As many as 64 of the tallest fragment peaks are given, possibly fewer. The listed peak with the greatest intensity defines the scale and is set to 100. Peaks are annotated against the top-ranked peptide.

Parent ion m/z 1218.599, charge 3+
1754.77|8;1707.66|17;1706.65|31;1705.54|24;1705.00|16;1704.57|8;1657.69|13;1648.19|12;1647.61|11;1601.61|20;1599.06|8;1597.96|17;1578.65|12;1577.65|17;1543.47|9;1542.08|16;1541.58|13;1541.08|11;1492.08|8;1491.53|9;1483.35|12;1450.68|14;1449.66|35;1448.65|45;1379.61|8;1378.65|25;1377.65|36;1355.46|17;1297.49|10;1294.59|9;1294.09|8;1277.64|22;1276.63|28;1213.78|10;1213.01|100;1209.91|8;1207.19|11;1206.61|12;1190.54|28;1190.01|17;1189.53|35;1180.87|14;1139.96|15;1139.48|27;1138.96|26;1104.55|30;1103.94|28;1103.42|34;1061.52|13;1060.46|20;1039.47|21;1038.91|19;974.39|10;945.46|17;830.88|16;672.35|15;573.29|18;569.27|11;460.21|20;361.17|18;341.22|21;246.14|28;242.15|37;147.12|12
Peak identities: 147.12 [y1] | 242.15 [b2] | 246.14 [y2] | 341.22 [b3] | 361.17 [y3] | 460.21 [y4] | 569.27 [b5] | 573.29 [y5] | 672.35 [y6] | 830.88 [b14++] | 945.46 [y9] | 974.39 [b16++] | 1039.47 [b17++] | 1060.46 [y10] | 1061.52 [y10 isotope] | 1103.42 [y20++ or b18++] | 1139.48 [b19++] | 1189.53 [y11] | 1190.01 [b20++] | 1276.63 [y12] | 1277.64 [y12 isotope] | 1294.09 [y23++] | 1297.49 [b22++] | 1355.46 [b23++] | 1377.65 [y13] | 1378.65 [y13 isotope] | 1448.65 [y14 or b12] | 1491.53 [b26++] | 1541.58 [b27++] | 1543.47 [y27++] | 1577.65 [y15] | 1578.65 [y15 isotope] | 1597.96 [b28++] | 1647.61 [b29++] | 1648.19 [y29-H2O++] | 1657.69 [y29++] | 1705.00 [b30++] | 1706.65 [y30++ or y16] | 1754.77 [b31++]
Peptide: LQVLDQELEHKDPDTWEEATSEDSSVVIVDVK (99%)
Modifications: none
Chemical formula: C158H249N39O60
Intensity explained: 60%
Cleavages seen: 18 of 31
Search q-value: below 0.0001
Order not shown by the fragments: L1-Q2, L4-D5, Q6-E9, H10-D14, T15-W16, E18-A19, S24-V26

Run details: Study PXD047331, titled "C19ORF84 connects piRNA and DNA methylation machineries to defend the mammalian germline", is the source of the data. Sample: Mus musculus. The peptides come from proteins digested with trypsin. Acquisition: HCD on Orbitrap Fusion Lumos. Fragment m/z values are accurate only to about 0.5.